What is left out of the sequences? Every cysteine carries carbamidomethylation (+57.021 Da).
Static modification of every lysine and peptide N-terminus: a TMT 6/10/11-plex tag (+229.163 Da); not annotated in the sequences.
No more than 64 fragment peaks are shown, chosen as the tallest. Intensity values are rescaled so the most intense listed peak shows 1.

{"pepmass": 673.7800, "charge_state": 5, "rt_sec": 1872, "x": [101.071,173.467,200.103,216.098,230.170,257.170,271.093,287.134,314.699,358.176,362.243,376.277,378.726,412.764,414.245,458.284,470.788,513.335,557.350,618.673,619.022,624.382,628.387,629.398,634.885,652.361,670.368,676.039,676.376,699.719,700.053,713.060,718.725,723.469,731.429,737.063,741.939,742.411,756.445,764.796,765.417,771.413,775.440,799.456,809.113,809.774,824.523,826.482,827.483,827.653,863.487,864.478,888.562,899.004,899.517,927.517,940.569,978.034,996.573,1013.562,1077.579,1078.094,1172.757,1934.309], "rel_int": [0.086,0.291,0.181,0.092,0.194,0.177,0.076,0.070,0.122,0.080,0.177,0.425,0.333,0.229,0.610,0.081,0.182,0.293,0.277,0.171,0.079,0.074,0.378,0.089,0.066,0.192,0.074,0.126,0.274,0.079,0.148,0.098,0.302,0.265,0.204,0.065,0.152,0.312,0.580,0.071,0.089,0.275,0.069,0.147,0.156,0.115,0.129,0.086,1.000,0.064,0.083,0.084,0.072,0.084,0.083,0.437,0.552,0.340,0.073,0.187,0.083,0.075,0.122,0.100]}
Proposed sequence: VEVAQALLSAGAATGAQDKEGDTPLHK, probability 99%
Formula: C138[13C]12H249N36[15N]3O47 | Error: +0.9 ppm | Share of listed intensity explained: 72% | Bond coverage: 22 of 26 | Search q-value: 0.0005 | Protein: Uncharacterized protein (CHLRE_17g735350v5, A0A2K3CRC2) | Protein's organism: Chlamydomonas reinhardtii | Neutral mass: 3363.864 Da | Residues the ladder does not order: V1-E2, K19-E20, G21-D22, P24-L25
Fragment annotation: y1 = 376.277, y2 = 513.335, y2^2 = 257.170, y4 = 723.469, y4^2 = 362.243, y5 = 824.523, y5^2 = 412.764, y7 = 996.573, y9^2 = 741.939, y10^2 = 799.456, y11^2 = 863.487, y12^2 = 899.004, y13^2 = 927.517, y13^3 = 618.673, y14^2 = 978.034, y14^3 = 652.361, y15^2 = 1013.562, y15^3 = 676.039, y16^3 = 699.719, y17^2 = 1077.579, y17^3 = 718.725, y18^3 = 742.411, y19^3 = 771.413, y20^3 = 809.113, b2 = 458.284, b3 = 557.350, b4 = 628.387, b5 = 756.445, b6 = 827.483, b7 = 940.569, parent-NH3^5 = 670.368, int AQ = 200.103, int SAG = 216.098, int SAGA = 287.134, imm(Q) = 101.071, whole tag = 230.170, y15^3 isotope = 676.376, y16^3 isotope = 700.053

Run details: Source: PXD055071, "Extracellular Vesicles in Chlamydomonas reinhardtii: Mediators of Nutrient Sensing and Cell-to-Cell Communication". Origin (species): Chlamydomonas reinhardtii. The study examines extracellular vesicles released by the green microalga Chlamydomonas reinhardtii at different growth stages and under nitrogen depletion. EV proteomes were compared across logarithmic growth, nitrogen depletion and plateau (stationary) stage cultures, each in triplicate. Sample details: material: extracellular vesicles from culture medium. Digestion protease: trypsin. MS/MS on Orbitrap Fusion, fragmentation by HCD.